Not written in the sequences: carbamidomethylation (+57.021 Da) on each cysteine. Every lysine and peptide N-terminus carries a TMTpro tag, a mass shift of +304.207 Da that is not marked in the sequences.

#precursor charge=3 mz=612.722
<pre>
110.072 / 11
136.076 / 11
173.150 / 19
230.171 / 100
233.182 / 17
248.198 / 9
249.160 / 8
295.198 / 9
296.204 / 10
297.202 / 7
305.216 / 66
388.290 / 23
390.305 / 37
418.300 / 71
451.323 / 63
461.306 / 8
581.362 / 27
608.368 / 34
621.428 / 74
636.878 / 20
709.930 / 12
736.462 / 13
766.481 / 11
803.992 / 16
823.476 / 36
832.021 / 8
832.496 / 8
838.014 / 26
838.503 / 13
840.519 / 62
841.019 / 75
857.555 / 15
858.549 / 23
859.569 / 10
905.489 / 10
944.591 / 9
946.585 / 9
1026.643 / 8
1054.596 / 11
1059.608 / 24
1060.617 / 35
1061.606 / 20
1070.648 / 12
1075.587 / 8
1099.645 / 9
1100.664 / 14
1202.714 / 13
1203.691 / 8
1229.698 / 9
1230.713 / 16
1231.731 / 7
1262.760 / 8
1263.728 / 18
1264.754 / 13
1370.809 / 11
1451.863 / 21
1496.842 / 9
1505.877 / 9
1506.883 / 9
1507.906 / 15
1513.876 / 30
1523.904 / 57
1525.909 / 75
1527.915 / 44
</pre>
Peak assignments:
- y1, 451.323
- y3, 621.428
- y4, 736.462
- y5, 823.476
- y7^2+, 709.930
- b1, 418.300
- b2, 581.362
- b5^2+, 608.368
- b6^2+, 636.878
- a1, 390.305
- imm(Y), 136.076
- whole tag, 305.216
ID: IYKSDGIK, almost certain, 99%
Formula: C66[13C]21H145N13[15N]6O22; Theoretical neutral mass: 1835.1338 Da; Bonds covered: 7 of 7; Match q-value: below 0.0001; From protein: ADP/ATP translocase 2 (Slc25a5, P51881); Location: 164-171; Measured neutral mass: 1835.144 Da; Order taken from the database: none

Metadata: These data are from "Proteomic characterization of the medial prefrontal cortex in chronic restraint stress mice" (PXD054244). Species: Mus musculus. Experimental condition: material: medial prefrontal cortex. The sample was digested using trypsin. What were the spectra measured on? Orbitrap Fusion Lumos.